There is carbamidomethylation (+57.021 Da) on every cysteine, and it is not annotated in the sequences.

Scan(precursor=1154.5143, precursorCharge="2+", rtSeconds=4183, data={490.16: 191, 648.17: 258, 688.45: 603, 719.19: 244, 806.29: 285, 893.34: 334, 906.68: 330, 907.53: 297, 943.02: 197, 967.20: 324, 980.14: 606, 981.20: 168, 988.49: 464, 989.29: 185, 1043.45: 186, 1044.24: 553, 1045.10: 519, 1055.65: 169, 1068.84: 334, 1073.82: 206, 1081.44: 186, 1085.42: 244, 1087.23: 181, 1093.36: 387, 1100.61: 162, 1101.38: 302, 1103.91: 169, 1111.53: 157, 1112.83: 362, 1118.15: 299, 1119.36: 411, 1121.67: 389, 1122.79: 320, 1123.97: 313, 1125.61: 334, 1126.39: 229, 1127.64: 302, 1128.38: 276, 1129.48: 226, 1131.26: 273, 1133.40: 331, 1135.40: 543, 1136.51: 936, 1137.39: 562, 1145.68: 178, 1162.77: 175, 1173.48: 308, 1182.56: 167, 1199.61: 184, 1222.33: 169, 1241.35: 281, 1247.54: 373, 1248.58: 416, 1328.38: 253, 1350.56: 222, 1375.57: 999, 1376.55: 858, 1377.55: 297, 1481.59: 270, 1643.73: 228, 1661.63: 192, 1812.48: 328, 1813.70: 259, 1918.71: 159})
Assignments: y4 490.16, y6 +SA 648.17, y7 +A 719.19, y8 +S 806.29, y9 +S 893.34, y10 +S 980.14, y11 +L 1093.36, y13 +EQ 1350.56, y14 +M 1481.59, y17 +PSF 1812.48, y17^2 906.68, y18^2 +Y 988.49, y20^2 +TC 1119.36, b9 1087.23, b11 +QL 1328.38, y10 13C 981.20
Potential peptides:
1. ATCYPSFMEQLSSSASAVESR: 0.99
Modifications: only the fixed ones | Elemental formula: C96H150N26O36S2 | Monoisotopic mass: 2307.0147 Da | Mass error: -0.3 ppm | Explained intensity: 24% | Cleavages seen: 13 of 20 | Neutral mass: 2307.014 Da | Order not fixed by the main ion series: T2-C3, P5-F7, S16-A17, V18-R21

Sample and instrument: The sample was digested using trypsin. Fragmentation type: CID. Fragment tolerance: 0.5 m/z.